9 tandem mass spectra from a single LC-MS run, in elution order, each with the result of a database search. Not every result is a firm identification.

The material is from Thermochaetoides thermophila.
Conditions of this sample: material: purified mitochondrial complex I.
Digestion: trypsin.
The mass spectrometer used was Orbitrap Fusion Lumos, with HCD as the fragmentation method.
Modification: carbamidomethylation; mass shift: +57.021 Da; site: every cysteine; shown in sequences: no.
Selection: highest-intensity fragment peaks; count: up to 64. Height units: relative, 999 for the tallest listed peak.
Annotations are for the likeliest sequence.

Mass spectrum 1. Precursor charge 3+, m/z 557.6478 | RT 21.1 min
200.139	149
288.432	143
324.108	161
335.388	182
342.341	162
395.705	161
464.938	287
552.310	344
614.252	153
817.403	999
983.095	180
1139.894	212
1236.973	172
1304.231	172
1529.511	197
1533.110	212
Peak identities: nothing assigned
Proposed sequence: unidentified

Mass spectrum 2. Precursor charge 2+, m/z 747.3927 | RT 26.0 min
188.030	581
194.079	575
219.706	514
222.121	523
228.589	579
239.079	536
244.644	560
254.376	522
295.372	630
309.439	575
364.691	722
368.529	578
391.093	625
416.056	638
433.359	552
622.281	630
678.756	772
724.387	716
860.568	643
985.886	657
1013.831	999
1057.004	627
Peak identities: nothing assigned
Proposed sequence: no peptide assigned

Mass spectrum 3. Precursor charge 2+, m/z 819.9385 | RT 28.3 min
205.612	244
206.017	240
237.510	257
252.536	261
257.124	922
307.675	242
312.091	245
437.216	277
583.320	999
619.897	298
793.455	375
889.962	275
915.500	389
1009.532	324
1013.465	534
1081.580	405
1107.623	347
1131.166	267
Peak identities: [(257.124, "b2"), (915.500, "y8")]
Proposed sequence: QQQPELELDALQVK, uncertain

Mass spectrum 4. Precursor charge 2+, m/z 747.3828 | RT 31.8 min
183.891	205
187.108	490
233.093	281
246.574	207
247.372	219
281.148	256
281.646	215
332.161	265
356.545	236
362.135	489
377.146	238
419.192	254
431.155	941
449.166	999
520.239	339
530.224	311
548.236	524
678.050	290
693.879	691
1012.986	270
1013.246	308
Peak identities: nothing assigned
Proposed sequence: no reliable match

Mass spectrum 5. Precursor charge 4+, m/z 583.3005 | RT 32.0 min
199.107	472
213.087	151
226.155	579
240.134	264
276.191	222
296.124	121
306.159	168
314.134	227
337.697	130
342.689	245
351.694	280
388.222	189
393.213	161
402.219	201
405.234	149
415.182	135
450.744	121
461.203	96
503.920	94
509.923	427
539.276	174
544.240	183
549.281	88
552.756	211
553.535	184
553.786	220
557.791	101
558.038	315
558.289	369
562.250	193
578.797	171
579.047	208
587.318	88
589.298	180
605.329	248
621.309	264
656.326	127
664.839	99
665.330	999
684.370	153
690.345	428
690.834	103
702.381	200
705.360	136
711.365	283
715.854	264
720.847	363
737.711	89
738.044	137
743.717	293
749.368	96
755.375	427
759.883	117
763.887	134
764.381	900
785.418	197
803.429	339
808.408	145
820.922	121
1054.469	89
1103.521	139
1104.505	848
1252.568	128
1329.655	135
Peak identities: nothing assigned
Proposed sequence: unknown
Several fragments fit a peptide of similar m/z: TPDTFKLPTPKPEEQSEEKK/4 at m/z 583.05, with b2 199.107, b3 314.134, b4 415.182, b5 562.250, b6 690.345, b7 803.429, y9 1103.521

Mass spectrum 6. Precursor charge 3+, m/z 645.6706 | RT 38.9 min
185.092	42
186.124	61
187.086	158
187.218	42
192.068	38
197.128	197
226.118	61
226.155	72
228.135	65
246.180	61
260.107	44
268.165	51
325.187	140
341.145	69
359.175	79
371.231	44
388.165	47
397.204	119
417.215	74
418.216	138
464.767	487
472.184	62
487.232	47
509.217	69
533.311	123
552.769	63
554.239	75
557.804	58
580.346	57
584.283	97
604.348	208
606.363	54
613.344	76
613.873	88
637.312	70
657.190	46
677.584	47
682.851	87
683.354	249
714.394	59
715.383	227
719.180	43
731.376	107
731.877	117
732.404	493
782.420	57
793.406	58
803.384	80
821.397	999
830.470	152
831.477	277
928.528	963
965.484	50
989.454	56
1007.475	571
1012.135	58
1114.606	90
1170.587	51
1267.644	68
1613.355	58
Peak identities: nothing assigned
Proposed sequence: unidentified

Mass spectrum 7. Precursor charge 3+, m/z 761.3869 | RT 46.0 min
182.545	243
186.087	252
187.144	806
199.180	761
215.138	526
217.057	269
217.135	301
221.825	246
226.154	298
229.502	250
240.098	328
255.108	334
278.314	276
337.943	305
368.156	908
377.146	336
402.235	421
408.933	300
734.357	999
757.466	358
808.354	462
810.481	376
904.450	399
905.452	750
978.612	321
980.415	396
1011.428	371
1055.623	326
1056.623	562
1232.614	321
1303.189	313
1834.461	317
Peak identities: nothing assigned
Proposed sequence: no confident match

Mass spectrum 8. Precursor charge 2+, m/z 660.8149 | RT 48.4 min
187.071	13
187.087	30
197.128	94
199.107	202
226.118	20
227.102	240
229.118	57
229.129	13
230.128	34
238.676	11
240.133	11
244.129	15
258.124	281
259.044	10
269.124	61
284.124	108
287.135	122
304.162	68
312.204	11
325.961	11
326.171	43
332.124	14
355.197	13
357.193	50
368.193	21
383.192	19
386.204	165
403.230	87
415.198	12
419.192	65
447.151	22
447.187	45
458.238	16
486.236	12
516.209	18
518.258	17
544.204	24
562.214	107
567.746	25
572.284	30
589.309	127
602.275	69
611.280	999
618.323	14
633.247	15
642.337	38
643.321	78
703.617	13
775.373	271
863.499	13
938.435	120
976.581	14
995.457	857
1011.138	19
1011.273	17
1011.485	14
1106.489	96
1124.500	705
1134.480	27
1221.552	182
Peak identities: nothing assigned
Proposed sequence: unidentified

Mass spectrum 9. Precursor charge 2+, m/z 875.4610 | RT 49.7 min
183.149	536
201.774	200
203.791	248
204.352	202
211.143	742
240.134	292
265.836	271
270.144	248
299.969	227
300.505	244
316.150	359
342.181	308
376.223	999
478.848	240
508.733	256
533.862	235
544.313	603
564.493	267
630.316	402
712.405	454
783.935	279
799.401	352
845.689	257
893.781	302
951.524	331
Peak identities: nothing assigned
Proposed sequence: not identified